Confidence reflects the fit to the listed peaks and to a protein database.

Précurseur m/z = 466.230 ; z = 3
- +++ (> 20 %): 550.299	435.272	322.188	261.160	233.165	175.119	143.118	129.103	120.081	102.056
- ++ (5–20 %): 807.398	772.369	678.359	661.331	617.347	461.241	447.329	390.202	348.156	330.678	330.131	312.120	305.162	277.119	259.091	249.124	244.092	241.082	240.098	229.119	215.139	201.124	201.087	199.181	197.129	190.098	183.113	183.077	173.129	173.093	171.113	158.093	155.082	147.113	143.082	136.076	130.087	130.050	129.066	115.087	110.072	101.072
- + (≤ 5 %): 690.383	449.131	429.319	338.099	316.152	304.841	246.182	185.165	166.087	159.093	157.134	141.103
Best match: LFEAEEQDLFR (near certain, 99%)
Modified residues: none
Monoisotopic mass: 1395.6670 Da
Cleavages seen: 9 of 10
Species: Homo sapiens
Order not fixed by the main ion series: L1-F2
Peak annotations:
101.072	Q immonium
102.056	E immonium
120.081	F immonium
158.093	y1-NH3
173.093	int EA-CO
175.119	y1
183.077	int EA-H2O
201.087	int EA
201.124	int DL-CO
229.119	int DL
233.165	a2
241.082	int EE-H2O
244.092	int QD
249.124	int FE-CO
259.091	int EE
261.160	b2
277.119	int FE
305.162	y2-NH3
312.120	int EAE-H2O
322.188	y2
330.131	int EAE
330.678	y5-H2O++
348.156	int FEA
390.202	b3
435.272	y3
461.241	b4
550.299	y4
661.331	y5-NH3
678.359	y5
807.398	y6

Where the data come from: Taxon: Homo sapiens. Recorded for this sample: material: liver tissue; method: LC-MS/MS, Q Exactive HF. The peptides result from digestion with trypsin. Fragmentation technique: HCD.